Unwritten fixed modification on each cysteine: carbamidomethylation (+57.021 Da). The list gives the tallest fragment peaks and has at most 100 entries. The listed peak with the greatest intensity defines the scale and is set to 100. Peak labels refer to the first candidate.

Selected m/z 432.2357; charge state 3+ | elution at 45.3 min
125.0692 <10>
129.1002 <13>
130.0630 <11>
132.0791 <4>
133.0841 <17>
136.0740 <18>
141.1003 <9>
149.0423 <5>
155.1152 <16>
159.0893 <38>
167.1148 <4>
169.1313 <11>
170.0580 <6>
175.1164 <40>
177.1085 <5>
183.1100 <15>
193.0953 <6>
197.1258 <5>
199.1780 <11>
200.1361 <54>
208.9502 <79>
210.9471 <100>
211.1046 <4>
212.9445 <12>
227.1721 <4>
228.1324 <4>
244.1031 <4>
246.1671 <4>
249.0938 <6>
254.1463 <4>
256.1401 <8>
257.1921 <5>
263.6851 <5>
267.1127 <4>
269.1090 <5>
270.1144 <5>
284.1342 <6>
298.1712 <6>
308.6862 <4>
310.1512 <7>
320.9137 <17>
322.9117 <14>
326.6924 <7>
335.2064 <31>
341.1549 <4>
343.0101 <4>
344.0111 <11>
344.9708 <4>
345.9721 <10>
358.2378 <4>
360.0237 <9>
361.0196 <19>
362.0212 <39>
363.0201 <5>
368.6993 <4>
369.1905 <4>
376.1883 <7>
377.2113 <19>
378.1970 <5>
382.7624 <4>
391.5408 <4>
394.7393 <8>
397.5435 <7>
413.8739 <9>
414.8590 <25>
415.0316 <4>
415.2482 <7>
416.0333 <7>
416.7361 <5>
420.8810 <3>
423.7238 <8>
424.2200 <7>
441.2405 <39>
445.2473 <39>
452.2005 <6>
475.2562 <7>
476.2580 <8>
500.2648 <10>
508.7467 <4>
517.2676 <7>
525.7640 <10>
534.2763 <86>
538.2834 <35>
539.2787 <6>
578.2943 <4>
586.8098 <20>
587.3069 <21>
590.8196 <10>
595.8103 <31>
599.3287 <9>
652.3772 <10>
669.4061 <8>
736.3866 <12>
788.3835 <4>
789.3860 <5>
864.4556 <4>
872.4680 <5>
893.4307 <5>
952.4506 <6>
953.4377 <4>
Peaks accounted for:
159.0893 imm W
175.1164 y_1
200.1361 a_2
211.1046 b_2-NH3
228.1324 b_2
308.6862 y_4++
368.6993 y_5-NH3++
377.2113 y_5++
441.2405 y_6++
452.2005 int(WQH)
500.2648 y_3-NH3
525.7640 y_7-NH3++
534.2763 y_7++
590.8196 y_8++
599.3287 y_4-NH3
736.3866 y_5-NH3
Candidates:
#1 NLWQHVWRR (99%)
Mods: none | Chemical formula: C60H87N21O12 | Matched intensity: 27%

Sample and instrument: Source species: Arabidopsis thaliana. Peptides were generated by digestion with trypsin. MS instrument: Orbitrap Exploris 480 | fragmentation: HCD.